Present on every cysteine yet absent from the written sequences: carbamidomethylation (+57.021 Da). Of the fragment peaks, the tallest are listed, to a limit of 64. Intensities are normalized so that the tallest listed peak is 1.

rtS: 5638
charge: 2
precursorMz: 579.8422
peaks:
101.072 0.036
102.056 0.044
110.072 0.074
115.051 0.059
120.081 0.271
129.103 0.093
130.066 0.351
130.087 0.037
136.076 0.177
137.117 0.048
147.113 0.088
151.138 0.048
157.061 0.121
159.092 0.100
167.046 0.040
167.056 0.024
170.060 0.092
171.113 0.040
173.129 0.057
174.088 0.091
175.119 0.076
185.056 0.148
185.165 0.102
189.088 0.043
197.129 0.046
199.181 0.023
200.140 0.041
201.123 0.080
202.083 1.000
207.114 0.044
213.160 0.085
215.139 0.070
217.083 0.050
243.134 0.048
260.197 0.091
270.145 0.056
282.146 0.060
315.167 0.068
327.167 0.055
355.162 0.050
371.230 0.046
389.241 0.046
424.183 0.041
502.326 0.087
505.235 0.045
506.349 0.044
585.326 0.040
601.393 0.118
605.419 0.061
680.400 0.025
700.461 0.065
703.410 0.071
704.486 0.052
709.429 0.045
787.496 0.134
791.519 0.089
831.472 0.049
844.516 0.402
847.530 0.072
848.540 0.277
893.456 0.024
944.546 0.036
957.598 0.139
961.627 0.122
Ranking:
  SNLGSVVLQ(deam)LK (almost certain)
Mods: deamidation on Q9; Molecular formula: C51H91N13O17; Explained intensity: 49%; Protein match: ATP-dependent RNA helicase DHX15 (DHX15, O43143); Protein positions: 505-515; Species: Homo sapiens; Measured neutral mass: 1157.670 Da; Residues the ladder does not order: S1-N2
Ion assignments: 129.10 y1-H2O, 130.09 y1-NH3, 147.11 y1, 171.11 internal LG, 174.09 a2, 185.06 b2-NH3, 185.17 internal VL-CO, 202.08 b2, 213.16 internal VL, 215.14 internal LQ(deam)-CO, 243.13 internal LQ(deam), 260.20 y2, 315.17 b3, 355.16 b4-NH3, 371.23 y3-H2O, 389.24 y3, 502.33 y4, 601.39 y5, 700.46 y6, 787.50 y7, 844.52 y8, 957.60 y9

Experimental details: The sample was taken from Homo sapiens. Conditions of this sample: strain: SH-SY5Y; material: cells; genotype: tetracycline-inducible TrkA expression, induced; treatment: NGF, unstimulated control (SILAC mix); method: Q Exactive, triple SILAC labelling; extract: TrkA interactome pull-down; silac time points: 0, 5, 10 min. Peptides were generated by digestion with trypsin. Dissociation method: HCD.